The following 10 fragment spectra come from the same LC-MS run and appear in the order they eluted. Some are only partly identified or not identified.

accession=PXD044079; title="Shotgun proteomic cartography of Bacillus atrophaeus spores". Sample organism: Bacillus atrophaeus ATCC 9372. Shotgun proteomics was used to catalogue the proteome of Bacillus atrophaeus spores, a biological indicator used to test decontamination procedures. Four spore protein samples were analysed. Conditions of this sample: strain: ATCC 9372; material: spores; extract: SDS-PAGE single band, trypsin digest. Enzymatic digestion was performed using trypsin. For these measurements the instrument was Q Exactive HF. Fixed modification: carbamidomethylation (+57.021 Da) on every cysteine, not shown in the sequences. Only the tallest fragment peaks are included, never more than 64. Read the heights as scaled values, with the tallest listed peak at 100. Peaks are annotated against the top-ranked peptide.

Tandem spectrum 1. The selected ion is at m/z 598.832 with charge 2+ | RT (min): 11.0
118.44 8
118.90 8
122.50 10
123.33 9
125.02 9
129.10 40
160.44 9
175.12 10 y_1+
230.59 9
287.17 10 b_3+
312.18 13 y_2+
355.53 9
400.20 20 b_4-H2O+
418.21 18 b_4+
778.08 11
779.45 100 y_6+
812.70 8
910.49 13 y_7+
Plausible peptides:
1. ASKMPLKEHR: 0.90

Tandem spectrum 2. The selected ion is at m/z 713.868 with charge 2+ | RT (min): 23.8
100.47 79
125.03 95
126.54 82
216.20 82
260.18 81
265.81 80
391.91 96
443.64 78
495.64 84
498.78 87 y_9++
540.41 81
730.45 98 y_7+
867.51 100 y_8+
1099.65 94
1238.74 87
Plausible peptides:
1. VSEDEHSLKAGVR: 0.90

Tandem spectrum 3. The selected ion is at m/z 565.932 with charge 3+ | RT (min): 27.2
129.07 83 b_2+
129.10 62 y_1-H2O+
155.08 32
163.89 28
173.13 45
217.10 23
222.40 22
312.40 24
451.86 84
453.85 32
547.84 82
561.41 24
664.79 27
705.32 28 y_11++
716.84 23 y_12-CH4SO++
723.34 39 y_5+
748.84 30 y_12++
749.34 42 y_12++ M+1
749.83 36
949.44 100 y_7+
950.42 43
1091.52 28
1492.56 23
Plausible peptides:
1. GAASGM[Oxidation]KQPEFHYEK: 0.90

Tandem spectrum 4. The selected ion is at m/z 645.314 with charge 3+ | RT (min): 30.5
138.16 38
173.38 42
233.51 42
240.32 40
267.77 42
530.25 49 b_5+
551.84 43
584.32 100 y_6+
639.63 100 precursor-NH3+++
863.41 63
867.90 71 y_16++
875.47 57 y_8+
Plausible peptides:
1. KANTDDVDEAYKSAAHAK: 0.60

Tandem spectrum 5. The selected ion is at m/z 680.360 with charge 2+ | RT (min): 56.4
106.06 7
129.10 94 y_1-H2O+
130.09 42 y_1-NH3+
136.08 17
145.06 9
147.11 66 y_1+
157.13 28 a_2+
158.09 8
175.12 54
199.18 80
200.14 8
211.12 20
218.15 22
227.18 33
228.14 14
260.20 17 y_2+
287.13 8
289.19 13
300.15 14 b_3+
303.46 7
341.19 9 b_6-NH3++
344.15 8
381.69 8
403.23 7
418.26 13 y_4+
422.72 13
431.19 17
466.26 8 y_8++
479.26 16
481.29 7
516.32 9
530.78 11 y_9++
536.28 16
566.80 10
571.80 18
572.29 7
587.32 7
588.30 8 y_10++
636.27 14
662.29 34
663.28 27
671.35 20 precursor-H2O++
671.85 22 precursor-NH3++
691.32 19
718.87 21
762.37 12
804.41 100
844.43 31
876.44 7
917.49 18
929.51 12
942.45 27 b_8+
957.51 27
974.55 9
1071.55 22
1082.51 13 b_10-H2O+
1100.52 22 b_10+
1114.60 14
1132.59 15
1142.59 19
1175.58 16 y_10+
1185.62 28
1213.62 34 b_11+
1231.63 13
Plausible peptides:
1. ALDELREDGTLK: 0.99
Probably co-isolated: ARPGVEAYLNAAK [z=2] - 218.15 is y_2+, 228.14 is b_2+, 289.19 is y_3+, 403.23 is y_4+, 516.32 is y_5+, 844.43 is b_8+, 957.51 is b_9+, 1071.55 is b_10+, 1142.59 is b_11+

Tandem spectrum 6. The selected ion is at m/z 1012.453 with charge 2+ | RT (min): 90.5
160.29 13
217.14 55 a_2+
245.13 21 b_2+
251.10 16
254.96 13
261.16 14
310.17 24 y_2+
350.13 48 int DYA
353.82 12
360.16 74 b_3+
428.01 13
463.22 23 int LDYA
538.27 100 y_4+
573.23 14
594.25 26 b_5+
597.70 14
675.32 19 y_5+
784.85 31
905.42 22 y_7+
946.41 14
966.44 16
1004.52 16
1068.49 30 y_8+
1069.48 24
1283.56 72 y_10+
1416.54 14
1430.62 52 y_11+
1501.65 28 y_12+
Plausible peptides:
1. MLDYAFSQYETHPMYK: 0.99

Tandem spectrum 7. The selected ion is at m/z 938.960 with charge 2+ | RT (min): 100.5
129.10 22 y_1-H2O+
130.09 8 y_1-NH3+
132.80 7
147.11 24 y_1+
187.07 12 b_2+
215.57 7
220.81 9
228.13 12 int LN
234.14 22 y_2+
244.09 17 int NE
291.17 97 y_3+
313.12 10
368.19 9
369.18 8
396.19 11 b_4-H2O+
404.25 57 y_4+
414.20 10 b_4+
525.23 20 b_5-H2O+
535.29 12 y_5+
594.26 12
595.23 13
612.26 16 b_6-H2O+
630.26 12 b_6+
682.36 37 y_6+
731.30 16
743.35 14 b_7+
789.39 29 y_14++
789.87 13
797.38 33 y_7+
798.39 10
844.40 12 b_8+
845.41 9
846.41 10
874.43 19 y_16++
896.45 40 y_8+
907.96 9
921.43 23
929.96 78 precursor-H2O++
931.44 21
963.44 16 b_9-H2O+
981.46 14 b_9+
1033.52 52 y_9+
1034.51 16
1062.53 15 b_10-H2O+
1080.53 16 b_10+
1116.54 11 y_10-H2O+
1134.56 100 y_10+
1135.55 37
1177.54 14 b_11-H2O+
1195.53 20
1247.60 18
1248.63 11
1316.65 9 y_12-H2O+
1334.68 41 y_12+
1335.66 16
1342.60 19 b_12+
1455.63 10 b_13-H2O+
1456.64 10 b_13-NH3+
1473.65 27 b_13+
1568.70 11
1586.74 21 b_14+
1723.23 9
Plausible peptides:
1. EGLNESITHVDFMIGSK: 0.99

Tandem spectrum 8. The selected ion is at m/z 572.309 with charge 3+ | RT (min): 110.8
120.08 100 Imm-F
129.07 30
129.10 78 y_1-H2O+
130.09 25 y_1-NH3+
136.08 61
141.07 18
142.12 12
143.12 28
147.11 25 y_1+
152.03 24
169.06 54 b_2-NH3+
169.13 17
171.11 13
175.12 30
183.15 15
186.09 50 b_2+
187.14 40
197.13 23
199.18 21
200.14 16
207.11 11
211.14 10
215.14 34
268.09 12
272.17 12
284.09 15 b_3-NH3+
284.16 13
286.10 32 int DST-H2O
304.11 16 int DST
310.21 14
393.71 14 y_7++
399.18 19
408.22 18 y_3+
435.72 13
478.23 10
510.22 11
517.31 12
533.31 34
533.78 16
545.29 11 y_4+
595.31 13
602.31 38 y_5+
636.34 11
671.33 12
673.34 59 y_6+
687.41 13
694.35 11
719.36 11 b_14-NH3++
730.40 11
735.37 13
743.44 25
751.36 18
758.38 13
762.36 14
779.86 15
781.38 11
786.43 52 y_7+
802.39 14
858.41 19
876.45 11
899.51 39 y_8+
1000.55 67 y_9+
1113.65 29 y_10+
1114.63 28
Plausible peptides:
1. GQDSTLLTLLAGHFNK: 0.99

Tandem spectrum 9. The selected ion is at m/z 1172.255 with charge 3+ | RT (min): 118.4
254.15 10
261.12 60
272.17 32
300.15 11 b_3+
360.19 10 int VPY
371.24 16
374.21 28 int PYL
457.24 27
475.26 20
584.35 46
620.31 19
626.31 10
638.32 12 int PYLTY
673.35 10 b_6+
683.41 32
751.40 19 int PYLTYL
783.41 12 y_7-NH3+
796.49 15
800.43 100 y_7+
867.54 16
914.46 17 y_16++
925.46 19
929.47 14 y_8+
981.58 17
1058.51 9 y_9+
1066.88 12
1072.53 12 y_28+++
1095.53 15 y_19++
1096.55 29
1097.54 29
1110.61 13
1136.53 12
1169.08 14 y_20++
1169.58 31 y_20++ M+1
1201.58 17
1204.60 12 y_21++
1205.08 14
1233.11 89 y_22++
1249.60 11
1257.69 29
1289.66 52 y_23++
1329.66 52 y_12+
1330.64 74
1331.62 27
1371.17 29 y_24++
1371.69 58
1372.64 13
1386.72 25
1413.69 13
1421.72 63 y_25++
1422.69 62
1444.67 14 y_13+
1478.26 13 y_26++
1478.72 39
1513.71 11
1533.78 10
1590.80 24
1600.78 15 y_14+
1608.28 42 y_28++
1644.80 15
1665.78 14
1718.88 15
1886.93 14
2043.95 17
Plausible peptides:
1. EAVPYLTYLGAFSFQVQRDGTLEEPPMTNLK: 0.99
Probably co-isolated: GQFGHVWIEFEPNEEGAGFEFENAIVGGVVPR [z=3] - 272.17 is y_2+, 371.24 is y_3+, 584.35 is y_6+, 683.41 is y_7+, 867.54 is y_9+, 925.46 is b_8+, 981.58 is y_10+, 1110.61 is y_11+, 1201.58 is b_10+, 1257.69 is y_12+, 1718.88 is y_17+

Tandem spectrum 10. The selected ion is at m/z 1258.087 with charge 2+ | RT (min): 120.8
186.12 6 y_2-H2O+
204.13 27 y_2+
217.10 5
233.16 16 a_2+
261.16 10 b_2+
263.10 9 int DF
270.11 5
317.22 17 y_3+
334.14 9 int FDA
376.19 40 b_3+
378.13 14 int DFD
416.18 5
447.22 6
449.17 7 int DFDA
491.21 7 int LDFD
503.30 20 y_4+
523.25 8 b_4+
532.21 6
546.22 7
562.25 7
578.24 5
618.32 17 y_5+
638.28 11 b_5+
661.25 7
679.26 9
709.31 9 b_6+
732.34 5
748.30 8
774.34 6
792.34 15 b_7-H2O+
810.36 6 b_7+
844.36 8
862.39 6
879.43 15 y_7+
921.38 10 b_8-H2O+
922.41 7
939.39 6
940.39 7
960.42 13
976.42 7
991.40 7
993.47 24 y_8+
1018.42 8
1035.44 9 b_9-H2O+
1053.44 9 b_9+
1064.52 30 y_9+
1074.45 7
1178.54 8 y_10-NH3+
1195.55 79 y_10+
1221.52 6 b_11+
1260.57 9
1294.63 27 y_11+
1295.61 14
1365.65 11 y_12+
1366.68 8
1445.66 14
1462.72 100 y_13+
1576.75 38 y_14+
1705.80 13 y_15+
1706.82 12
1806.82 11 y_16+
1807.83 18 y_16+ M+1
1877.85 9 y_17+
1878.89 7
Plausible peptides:
1. FLDFDATENPAVMANNFDWIGK: 0.99